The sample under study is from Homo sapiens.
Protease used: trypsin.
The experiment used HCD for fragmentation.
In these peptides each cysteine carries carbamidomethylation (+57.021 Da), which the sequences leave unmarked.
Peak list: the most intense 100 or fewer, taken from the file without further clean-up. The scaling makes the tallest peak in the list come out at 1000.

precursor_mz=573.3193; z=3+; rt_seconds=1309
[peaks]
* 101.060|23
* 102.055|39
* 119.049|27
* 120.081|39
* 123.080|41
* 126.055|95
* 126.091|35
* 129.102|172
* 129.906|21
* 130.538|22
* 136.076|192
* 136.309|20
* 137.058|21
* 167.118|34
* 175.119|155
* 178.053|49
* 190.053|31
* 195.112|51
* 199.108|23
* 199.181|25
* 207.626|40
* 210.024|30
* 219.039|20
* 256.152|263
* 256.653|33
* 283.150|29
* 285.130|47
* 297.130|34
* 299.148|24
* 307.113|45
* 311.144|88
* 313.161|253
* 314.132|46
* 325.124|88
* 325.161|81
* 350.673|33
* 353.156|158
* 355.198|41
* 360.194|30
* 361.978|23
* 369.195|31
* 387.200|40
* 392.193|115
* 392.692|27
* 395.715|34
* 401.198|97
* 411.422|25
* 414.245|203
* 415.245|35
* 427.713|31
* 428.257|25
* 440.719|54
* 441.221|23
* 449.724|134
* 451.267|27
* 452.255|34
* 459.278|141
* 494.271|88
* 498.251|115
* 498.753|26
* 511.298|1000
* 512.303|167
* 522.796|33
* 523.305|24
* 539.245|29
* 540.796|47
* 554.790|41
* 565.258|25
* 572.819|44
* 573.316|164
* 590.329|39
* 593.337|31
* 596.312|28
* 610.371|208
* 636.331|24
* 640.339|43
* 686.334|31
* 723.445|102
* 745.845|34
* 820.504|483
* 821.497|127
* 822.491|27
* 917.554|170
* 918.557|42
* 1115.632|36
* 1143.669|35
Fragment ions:
175.119 → y1
414.245 → y4
207.626 → y4++
511.298 → y5
256.152 → y5++
610.371 → y6
723.445 → y7
820.504 → y8
917.554 → y9
459.278 → y9++
190.053 → b1
401.198 → b6++
449.724 → b7++
498.251 → b8++
554.790 → b9++
494.271 → y5-NH3
593.337 → y6-NH3
640.339 → b5-CH4SO
392.193 → b6-H2O++
440.719 → b7-H2O++
573.316 → precursor+++
167.118 → PP-CO internal
195.112 → PP internal
199.108 → TP internal
102.055 → imm(E)
256.653 → y5++ isotope
392.692 → b6-H2O++ isotope
415.245 → y4 isotope
441.221 → b7-H2O++ isotope
498.753 → b8++ isotope
512.303 → y5 isotope
918.557 → y9 isotope
Suggested sequence: (ac)-M(ox)RKETPPPLVPPAAR
Match confidence: 99%
Modifications: acetylation on the N-terminus and oxidation on M1; Formula: C76H128N22O21S; Mass error: +0.9 ppm; Explained intensity: 61%; Bonds covered: 8 of 14; Protein: Methylosome protein WDR77 (WDR77, Q9BQA1); Location: 1-15; Species: Homo sapiens